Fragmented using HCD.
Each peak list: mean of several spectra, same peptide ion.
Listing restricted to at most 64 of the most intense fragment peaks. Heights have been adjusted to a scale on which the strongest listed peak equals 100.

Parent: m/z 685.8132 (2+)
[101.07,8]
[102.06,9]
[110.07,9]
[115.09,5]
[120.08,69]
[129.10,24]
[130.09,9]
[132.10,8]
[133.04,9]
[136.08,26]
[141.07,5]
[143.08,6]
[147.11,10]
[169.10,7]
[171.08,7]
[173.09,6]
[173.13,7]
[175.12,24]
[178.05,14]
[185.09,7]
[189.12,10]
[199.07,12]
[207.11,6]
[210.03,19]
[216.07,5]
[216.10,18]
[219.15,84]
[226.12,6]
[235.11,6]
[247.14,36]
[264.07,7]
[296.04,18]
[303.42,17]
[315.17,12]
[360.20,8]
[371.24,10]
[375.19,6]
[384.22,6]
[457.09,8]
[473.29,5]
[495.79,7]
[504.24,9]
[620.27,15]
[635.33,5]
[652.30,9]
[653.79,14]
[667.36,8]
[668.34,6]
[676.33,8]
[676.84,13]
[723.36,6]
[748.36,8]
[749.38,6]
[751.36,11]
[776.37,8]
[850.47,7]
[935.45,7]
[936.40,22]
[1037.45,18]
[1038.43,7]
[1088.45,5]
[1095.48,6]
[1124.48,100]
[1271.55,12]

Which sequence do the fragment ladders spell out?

Neutral precursor mass: 1369.612 Da, from m/z 685.8132 at charge 2+.

y series read C-terminus first; origin at water plus a proton (19.018):
y1 132.10: +113.08 = L/I
y2 189.12: +57.02 = G
y(n) 620.27: +431.15 = residues left unassigned
y(n) 776.37: +156.10 = R
y(n) 936.40: +160.03 = a gap, perhaps C + G
y(n) 1037.45: +101.05 = T
y(n) 1124.48: +87.03 = S
y(n) 1271.55: +147.07 = F
MH+ - last y ion: 99.07 = V

b series, read from the N-terminus, beginning at a proton (1.007):
b2 247.14: +246.13 = a gap, perhaps F + V
b(n) 751.36: +504.22 = residues left unassigned

Partial sequence: VFST[160.03]R[431.15]GL. Mass does not tell L from I, so L stands for either.

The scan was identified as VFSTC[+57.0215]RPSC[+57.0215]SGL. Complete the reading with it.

The gap of 160.03 is C[+57.0215], calculated 160.031.
The gap of 431.15 is PSC[+57.0215]S, calculated 431.147.
Calculated mass 1369.612 Da; observed 1369.612 Da.

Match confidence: 0.99
Peak annotations:
imm(F)	120.08
y1	132.10
imm(C(cam))	133.04
internal PS	185.09
y2	189.12
internal FS-CO	207.11
a2	219.15
internal FS	235.11
b2	247.14
y6	620.27
a6	723.36
b6	751.36
y7	776.37
y8	936.40
y9	1037.45
y10	1124.48
y11	1271.55